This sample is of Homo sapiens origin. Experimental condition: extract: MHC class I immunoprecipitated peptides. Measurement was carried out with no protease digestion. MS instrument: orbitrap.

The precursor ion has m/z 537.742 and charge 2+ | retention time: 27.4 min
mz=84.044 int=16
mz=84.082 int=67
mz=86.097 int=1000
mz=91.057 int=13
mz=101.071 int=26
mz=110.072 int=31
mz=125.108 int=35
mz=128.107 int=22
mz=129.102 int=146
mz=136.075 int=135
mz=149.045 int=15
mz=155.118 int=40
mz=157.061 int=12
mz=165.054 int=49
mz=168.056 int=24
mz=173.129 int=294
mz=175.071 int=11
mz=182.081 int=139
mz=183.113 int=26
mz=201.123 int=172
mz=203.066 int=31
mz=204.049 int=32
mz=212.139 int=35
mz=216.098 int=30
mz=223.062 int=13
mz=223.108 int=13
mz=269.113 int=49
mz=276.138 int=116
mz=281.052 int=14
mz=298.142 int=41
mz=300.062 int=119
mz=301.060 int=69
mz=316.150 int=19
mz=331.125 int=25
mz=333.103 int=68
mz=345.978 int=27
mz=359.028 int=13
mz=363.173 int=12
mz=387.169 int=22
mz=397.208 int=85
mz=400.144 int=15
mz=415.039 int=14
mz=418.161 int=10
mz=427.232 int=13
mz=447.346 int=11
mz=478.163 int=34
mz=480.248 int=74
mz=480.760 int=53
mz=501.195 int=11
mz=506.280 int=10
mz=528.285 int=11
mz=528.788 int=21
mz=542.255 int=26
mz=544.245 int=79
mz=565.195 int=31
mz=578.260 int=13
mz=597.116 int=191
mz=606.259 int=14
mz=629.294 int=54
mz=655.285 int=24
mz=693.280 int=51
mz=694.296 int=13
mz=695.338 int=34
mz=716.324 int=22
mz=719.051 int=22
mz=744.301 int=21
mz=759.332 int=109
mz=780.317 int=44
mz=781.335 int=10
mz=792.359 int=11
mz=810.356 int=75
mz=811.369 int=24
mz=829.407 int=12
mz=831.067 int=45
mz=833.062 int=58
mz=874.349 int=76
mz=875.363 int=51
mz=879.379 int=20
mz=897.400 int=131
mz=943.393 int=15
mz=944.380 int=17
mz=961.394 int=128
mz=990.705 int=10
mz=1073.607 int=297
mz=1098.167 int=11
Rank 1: LSDSQM[Oxidation]KSY
Probability correct: 99%
Alternatives: none in contention
PTMs: oxidation on M6; Monoisotopic mass: 1073.4699 Da; Intensity explained: 56%; Taxon: Homo sapiens; Order not shown by the fragments: S4-Q5
Assigned peaks: y1+ (182.081), y2+ (269.113), y3+ (397.208), y4+ (544.245), y6+ (759.332), y8+ (961.394), b2+ (201.123), b3+ (316.150), y4-CH4SO+ (480.248), y6-CH4SO+ (695.338), y8-CH4SO+ (897.400), b2-H2O+ (183.113), b3-H2O+ (298.142), b8-CH4SO+ (829.407), a2+ (173.129), SD-CO internal (175.071), SD internal (203.066), SQ internal (216.098), M[Oxidation]K internal (276.138), DSQ internal (331.125), DSQM[Oxidation] internal (478.163), imm(Q-NH3) (84.044), imm(K-NH3) (84.082), imm(L/I) (86.097), imm(Q) (101.071), imm(Y) (136.075)